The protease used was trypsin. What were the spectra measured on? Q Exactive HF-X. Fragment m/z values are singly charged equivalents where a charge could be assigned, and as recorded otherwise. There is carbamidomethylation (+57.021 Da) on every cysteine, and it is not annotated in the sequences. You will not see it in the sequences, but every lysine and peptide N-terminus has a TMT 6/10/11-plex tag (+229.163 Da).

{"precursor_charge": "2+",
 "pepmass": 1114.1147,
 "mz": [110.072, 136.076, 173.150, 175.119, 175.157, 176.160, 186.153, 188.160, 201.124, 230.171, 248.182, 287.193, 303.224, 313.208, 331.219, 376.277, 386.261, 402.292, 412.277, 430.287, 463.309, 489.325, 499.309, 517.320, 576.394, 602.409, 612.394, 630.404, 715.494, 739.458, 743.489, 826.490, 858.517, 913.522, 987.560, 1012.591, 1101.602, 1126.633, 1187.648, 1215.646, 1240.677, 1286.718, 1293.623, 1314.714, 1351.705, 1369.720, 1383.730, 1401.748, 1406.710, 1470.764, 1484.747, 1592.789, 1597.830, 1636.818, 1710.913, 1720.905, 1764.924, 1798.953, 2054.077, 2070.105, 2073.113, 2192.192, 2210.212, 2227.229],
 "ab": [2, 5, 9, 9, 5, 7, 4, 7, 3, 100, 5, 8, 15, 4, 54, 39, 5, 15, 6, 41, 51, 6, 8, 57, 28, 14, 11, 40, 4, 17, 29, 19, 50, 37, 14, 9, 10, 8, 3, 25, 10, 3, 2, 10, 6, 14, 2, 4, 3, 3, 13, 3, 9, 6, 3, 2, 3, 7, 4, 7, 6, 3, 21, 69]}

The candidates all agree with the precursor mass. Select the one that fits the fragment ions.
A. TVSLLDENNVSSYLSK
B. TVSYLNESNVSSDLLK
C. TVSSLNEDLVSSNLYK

TVSLLDENNVSSYLSK (A). b and y ions with a match: 25 for A, 5 for B and 5 for C.

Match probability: 99%
Ions assigned: 136.076 -> immonium Y; 201.124 -> int(SL); 230.171 -> whole tag; 303.224 -> a1; 331.219 -> b1; 376.277 -> y1; 402.292 -> a2; 412.277 -> b2-H2O; 430.287 -> b2; 463.309 -> y2; 489.325 -> a3; 499.309 -> b3-H2O; 517.320 -> b3; 576.394 -> y3; 602.409 -> a4; 612.394 -> b4-H2O; 630.404 -> b4; 715.494 -> a5; 739.458 -> y4; 743.489 -> b5; 826.490 -> y5; 858.517 -> b6; 913.522 -> y6; 987.560 -> b7; 1012.591 -> y7; 1101.602 -> b8; 1126.633 -> y8; 1187.648 -> a9; 1215.646 -> b9; 1240.677 -> y9; 1286.718 -> a10; 1314.714 -> b10; 1351.705 -> y10-H2O; 1369.720 -> y10; 1383.730 -> b11-H2O; 1401.748 -> b11; 1470.764 -> b12-H2O; 1484.747 -> y11; 1597.830 -> y12; 1710.913 -> y13; 1764.924 -> b14; 2227.229 -> parent